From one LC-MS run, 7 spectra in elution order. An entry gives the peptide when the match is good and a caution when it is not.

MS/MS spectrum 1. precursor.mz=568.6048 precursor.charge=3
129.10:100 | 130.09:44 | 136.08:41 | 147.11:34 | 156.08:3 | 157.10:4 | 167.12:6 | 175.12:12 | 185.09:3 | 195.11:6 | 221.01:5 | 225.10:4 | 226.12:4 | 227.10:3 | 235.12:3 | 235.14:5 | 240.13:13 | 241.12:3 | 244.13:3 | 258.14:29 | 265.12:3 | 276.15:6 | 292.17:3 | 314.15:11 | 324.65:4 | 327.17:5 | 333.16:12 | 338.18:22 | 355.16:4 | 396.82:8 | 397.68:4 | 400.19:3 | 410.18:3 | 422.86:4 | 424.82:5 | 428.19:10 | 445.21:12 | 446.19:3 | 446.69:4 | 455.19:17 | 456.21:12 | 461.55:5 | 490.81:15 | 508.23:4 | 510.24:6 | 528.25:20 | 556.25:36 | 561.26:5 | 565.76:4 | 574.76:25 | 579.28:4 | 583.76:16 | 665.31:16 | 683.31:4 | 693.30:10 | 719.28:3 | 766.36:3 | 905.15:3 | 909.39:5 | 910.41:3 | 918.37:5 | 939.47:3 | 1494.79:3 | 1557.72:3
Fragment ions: 129.10 = y1-H2O, 130.09 = y1-NH3, 136.08 = imm(Y), 147.11 = y1, 244.13 = int. DK, 258.14 = y2-H2O, 276.15 = y2, 314.15 = b2, 397.68 = b6++, 400.19 = a3, 410.18 = b3-H2O, 428.19 = b3, 446.19 = b7-H2O++, 455.19 = b7++, 510.24 = b8-H2O++, 528.25 = a4, 556.25 = b4, 574.76 = b9-H2O++, 583.76 = b9++, 665.31 = a5, 693.30 = b5, 909.39 = b7
Putative peptide: [Acetyl]-RDNQHTDKEYVEK (confidence 85%); or something else (confidence 15%)
Chemical formula: C71H110N22O27 | Protein: Small ribosomal subunit protein uS5 (rpsE, Q73PL5) | Measured neutral mass: 1702.793 Da | Order not shown by the fragments: R1-D2, K8-E9, Y10-V11

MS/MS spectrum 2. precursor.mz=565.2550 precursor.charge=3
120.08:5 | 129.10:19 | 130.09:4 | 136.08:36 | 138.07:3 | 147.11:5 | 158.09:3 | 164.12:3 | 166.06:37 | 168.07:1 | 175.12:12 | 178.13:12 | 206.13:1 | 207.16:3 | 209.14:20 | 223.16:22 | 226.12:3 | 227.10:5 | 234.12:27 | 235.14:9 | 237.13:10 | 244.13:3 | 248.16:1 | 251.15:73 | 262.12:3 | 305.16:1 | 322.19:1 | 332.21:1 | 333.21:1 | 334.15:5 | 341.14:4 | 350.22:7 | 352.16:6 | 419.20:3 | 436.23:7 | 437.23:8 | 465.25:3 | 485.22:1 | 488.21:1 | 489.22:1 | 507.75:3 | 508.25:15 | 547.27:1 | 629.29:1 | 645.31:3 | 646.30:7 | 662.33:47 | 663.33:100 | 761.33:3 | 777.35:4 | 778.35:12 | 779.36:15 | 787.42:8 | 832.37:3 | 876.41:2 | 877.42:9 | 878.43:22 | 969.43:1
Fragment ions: 120.08 = imm(F), 129.10 = y1-H2O, 130.09 = y1-NH3, 136.08 = imm(Y), 147.11 = y1, 235.14 = a2, 248.16 = y2, 334.15 = y5-H2O++, 485.22 = y7++, 832.37 = y6, 969.43 = y7
Putative peptide: YVYSNPHFNC[Carbamidomethyl]YTK with an M+1 precursor (confidence 60%); or something else (confidence 40%)
Measured neutral mass: 1692.743 Da (M+1 peak)

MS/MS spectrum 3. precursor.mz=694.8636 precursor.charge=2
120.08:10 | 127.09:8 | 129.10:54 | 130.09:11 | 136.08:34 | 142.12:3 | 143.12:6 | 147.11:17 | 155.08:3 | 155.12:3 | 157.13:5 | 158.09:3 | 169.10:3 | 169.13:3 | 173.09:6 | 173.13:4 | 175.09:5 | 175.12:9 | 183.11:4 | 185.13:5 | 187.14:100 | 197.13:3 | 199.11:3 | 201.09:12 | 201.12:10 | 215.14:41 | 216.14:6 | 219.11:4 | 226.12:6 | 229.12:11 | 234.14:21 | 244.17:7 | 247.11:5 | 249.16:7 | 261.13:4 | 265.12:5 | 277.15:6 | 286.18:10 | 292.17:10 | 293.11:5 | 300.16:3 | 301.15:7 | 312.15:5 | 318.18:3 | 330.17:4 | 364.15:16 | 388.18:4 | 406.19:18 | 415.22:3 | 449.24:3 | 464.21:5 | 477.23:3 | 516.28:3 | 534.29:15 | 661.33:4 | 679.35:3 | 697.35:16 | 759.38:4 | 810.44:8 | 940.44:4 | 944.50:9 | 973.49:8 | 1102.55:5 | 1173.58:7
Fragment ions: 129.10 = y1-H2O, 130.09 = y1-NH3, 136.08 = imm(Y), 147.11 = y1, 157.13 = int. LA-CO, 173.09 = int. AE-CO, 185.13 = int. LA, 187.14 = a2, 197.13 = b2-H2O, 201.09 = int. AE, 215.14 = b2, 216.14 = y2-H2O, 234.14 = y2, 249.16 = int. YL-CO, 265.12 = int. EY-CO, 277.15 = int. YL, 286.18 = b3, 292.17 = int. YK, 293.11 = int. EY, 301.15 = int. KGD, 364.15 = int. AEY, 388.18 = y4-H2O, 406.19 = y4, 415.22 = b4, 464.21 = int. YKGD, 477.23 = int. LAEY, 516.28 = y5-H2O, 534.29 = y5, 679.35 = y6-H2O, 697.35 = y6, 810.44 = y7, 973.49 = y8, 1102.55 = y9, 1173.58 = y10
Putative peptide: TLAEYLYKGDSK with an M+1 precursor (confidence 99%)
Chemical formula: C63H98N14O21 | Protein: DUF5723 domain-containing protein (TDE_1884, Q73LH9) | Measured neutral mass: 1387.713 Da (M+1 peak) | Order not shown by the fragments: T1-L2, G9-D10

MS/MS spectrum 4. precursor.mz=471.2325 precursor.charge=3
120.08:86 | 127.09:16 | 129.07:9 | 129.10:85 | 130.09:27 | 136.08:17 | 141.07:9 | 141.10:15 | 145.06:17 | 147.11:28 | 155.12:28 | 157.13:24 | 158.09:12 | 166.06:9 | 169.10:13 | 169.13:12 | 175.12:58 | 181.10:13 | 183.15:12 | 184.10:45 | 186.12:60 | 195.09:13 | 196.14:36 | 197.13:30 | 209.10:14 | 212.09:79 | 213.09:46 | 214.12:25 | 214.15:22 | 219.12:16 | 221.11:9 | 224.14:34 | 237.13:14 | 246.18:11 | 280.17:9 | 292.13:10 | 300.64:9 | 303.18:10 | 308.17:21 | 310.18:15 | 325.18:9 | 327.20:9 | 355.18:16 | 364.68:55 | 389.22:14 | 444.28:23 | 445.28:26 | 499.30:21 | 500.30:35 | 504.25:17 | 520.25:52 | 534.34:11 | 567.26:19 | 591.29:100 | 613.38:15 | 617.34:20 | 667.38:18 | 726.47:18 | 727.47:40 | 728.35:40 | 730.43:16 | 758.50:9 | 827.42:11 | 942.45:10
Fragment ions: 158.09 = y1-NH3, 175.12 = y1, 214.15 = a2, 224.14 = b2-H2O, 308.17 = int. VHA, 355.18 = b3-H2O, 364.68 = y6++, 389.22 = y3, 520.25 = y4, 567.26 = b5-H2O, 591.29 = y5, 728.35 = y6, 827.42 = y7, 942.45 = y8
Putative peptide: QLMPDVHAMAE[Methyl]R (confidence 90%)
Chemical formula: C59H98N18O18S2 | Protein: Thioredoxin (trxA, Q73PQ3) | Measured neutral mass: 1410.676 Da | Order not shown by the fragments: Q1-P4, A10-E11

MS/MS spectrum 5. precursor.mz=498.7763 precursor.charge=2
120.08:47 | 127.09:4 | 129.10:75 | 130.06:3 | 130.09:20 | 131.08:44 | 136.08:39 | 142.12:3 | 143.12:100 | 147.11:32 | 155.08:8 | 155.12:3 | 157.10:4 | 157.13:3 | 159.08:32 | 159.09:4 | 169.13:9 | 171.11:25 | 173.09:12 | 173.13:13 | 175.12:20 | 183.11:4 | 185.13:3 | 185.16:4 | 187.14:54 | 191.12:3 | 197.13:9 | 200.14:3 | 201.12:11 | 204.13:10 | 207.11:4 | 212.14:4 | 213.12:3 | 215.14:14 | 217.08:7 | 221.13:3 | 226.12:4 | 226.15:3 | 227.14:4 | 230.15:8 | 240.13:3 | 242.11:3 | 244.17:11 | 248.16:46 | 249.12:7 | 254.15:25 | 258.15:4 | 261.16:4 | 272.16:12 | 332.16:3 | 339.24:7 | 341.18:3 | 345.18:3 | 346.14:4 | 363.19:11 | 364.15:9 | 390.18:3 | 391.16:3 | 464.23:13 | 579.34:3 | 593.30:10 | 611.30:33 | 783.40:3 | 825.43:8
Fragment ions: 120.08 = imm(F), 129.10 = y1-H2O, 130.09 = y1-NH3, 143.12 = a2, 147.11 = y1, 171.11 = b2, 187.14 = int. IT-CO, 197.13 = int. IT-H2O, 215.14 = int. IT, 217.08 = int. TD, 221.13 = int. FT-CO, 230.15 = y2-H2O, 244.17 = a3, 248.16 = y2, 249.12 = int. FT, 254.15 = b3-H2O, 261.16 = int. IF, 272.16 = b3, 345.18 = y3-H2O, 346.14 = int. FTD-H2O, 363.19 = y3, 364.15 = int. FTD, 464.23 = y4, 593.30 = y5-H2O, 611.30 = y5, 825.43 = y7
Putative peptide: GITIFTDTK with an M+1 precursor (confidence 99%)
Chemical formula: C45H74N10O15 | Protein: Precorrin-8X methylmutase (cobH, Q73K10) | Measured neutral mass: 995.538 Da (M+1 peak) | Order not shown by the fragments: G1-I2

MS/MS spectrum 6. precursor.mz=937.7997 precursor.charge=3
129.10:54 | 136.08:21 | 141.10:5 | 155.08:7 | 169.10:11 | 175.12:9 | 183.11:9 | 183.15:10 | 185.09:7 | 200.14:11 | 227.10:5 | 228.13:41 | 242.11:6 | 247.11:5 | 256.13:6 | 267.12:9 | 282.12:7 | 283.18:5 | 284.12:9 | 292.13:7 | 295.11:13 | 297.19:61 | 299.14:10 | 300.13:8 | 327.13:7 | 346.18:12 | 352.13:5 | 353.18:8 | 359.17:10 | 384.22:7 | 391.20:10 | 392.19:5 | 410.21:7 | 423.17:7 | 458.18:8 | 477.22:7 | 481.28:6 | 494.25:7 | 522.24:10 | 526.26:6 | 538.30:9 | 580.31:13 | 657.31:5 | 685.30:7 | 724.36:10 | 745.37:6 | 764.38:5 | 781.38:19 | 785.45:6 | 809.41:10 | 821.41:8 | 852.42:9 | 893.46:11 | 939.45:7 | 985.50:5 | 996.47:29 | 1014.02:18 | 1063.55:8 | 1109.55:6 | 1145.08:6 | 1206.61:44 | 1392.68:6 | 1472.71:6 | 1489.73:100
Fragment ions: 136.08 = imm(Y), 141.10 = int. PA-CO, 155.08 = int. GP, 169.10 = int. PA, 175.12 = y1, 185.09 = int. PS, 200.14 = a3, 227.10 = int. EP, 228.13 = b3, 242.11 = int. GPS, 256.13 = int. SPA, 267.12 = int. MY-CO, 283.18 = int. KPG, 284.12 = int. PGE, 295.11 = int. MY, 297.19 = int. PAK, 299.14 = int. YY-CO, 327.13 = int. YY, 353.18 = int. PSPA, 359.17 = b4, 384.22 = int. SPAK, 391.20 = y7++, 458.18 = int. MYY, 481.28 = int. PSPAK, 522.24 = b5, 526.26 = y4, 580.31 = int. PAKPGE, 657.31 = a6, 685.30 = b6, 724.36 = y6, 745.37 = y15++, 781.38 = y7, 809.41 = y16++, 852.42 = y8, 893.46 = y18++, 939.45 = y9, 985.50 = y20++, 996.47 = y10, 1014.02 = y21++, 1063.55 = y22++, 1109.55 = y11, 1145.08 = y23++, 1206.61 = y12, 1392.68 = y14, 1472.71 = y15-NH3, 1489.73 = y15
Putative peptide: GAVMYYVGPSPAKPGEPIGSAGPTTSYR with an M+1 precursor (confidence 99%)
Chemical formula: C126H192N32O39S | Protein: Hydro-lyase, tartrate/fumarate family, beta subunit (TDE_1521, Q73MI7) | Measured neutral mass: 2810.377 Da (M+1 peak) | Order not shown by the fragments: G1-V3, P9-S10, P11-A12, G15-E16, P23-T24, T25-Y27

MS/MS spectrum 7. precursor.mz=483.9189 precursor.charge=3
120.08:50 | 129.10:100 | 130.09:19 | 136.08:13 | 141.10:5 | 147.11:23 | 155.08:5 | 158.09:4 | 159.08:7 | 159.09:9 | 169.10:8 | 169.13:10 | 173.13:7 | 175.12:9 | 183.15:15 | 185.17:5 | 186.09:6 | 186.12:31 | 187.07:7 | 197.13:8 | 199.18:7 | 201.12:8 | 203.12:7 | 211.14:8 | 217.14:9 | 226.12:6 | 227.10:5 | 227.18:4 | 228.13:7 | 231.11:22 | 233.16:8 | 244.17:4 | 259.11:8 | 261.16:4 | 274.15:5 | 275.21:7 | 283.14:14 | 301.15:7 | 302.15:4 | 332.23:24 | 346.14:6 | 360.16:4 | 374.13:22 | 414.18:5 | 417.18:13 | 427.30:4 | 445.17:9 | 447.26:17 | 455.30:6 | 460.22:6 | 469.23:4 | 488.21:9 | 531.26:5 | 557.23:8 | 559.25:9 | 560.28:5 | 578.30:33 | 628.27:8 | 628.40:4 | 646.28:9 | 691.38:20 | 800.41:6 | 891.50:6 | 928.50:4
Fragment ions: 120.08 = imm(F), 129.10 = y1-H2O, 130.09 = y1-NH3, 147.11 = y1, 155.08 = b2, 274.15 = a3, 275.21 = y2, 301.15 = int. DGK, 302.15 = b3, 332.23 = y3, 346.14 = int. T[Dehydrated]FD, 360.16 = int. LMD, 417.18 = b4, 447.26 = y4, 460.22 = a5, 488.21 = b5, 531.26 = a6, 559.25 = b6, 578.30 = y5, 628.27 = b7-H2O, 646.28 = b7, 691.38 = y6, 891.50 = y8
Putative peptide: AT[Dehydrated]FDAASLLMDGKK (confidence 45%); or ATFD[Dehydrated]AASLLMDGKK (confidence 40%)
Protein: Small ribosomal subunit protein uS5 (rpsE, Q73PL5) | Measured neutral mass: 1448.735 Da

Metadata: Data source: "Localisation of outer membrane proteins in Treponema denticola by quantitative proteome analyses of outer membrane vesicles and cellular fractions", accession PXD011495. In terms of species, the sample is from Treponema denticola ATCC 35405. The sample: strain: ATCC 35405. Cleaved with trypsin. The instrument used was Q Exactive.